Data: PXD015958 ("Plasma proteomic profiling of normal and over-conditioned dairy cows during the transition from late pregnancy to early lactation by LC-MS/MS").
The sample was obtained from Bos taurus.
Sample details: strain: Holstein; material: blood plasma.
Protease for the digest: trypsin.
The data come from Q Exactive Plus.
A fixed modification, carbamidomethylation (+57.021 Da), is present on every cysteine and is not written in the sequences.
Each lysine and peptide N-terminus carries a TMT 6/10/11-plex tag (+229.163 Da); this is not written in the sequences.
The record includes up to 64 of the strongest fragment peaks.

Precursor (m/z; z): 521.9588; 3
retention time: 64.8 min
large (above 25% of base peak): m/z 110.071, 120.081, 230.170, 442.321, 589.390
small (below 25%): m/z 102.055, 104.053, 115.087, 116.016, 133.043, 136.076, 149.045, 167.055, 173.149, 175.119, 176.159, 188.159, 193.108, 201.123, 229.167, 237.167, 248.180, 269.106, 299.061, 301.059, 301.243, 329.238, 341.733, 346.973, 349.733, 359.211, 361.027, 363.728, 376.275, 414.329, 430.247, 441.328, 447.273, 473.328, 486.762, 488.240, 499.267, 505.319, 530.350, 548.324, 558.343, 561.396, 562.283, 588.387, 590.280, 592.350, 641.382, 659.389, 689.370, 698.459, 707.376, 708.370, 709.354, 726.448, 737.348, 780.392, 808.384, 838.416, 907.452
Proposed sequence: VIFHMDSEK
Chance of being right: 99%
Mods: only the fixed ones; Elemental formula: C65[13C]8H116N14[15N]2O19S; Mass error: +0.8 ppm; Share of listed intensity explained: 70%; Bonds covered: 8 of 8; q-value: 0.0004; Source protein: Complement component C7 (C7, Q29RQ1); Protein positions: 315-323; Organism: Bos taurus; Measured neutral mass: 1562.855 Da; Order taken from the database: none
Fragment annotation:
376.275  y1+ +K
505.319  y2+ +E
592.350  y3+ +S
707.376  y4+ +D
838.416  y5+ +M
488.240  y6++ +H
329.238  b1+ +V
442.321  b2+ +I
589.390  b3+ +F
726.448  b4+ +H
363.728  b4++
486.762  b6++ +MD
689.370  y4-H2O+
301.243  a1+
414.329  a2+
561.396  a3+
269.106  int(HM)
102.055  imm E
104.053  imm M
110.071  imm H
120.081  imm F
230.170  tag ion
Further peaks fit a co-eluting peptide: EACFAVEGPK, charge 3, m/z 522.62; its peaks: b2+ 430.247, y2+ 473.328, y3+ 530.350, b3+ 590.280, y4+ 659.389, b4+ 737.348, b5+ 808.384, b6+ 907.452